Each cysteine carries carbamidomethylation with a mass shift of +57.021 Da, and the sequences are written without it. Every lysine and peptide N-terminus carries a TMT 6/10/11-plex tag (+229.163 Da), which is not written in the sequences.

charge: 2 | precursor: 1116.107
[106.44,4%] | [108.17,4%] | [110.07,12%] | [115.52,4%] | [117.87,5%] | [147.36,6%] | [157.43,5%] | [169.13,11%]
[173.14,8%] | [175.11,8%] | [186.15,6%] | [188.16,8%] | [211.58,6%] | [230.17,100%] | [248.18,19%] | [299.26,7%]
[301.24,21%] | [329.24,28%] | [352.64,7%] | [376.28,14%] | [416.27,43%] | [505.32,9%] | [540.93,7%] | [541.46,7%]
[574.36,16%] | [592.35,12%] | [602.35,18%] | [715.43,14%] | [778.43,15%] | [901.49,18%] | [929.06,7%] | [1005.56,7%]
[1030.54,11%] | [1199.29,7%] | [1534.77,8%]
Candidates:
1. VSWLGEEPVAGVWSEK (prob. 99%)
PTMs: only the fixed ones; Matched intensity: 68%; Backbone bonds with an ion: 11 of 15; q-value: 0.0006; Protein match: Glutamate-rich WD repeat-containing protein 1 (GRWD1, Q9BQ67); Position in protein: 157-172; Species: Homo sapiens; Precursor neutral mass: 2230.199 Da; Order not shown by the fragments: G5-E6, P8-V9, A10-V12
Annotation:
m/z 230.17: whole tag
m/z 301.24: a1
m/z 329.24: b1
m/z 376.28: y1
m/z 416.27: b2
m/z 505.32: y2
m/z 574.36: a3
m/z 592.35: y3
m/z 602.35: b3
m/z 715.43: b4
m/z 778.43: y4
m/z 901.49: b6
m/z 1005.56: y7
m/z 1030.54: b7

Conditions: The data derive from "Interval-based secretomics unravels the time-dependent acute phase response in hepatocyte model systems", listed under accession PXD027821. Taxonomy: Homo sapiens. Sample details: material: secretome (cell culture supernatant). Protein digestion was performed with trypsin. Mass spectrometer: Q Exactive.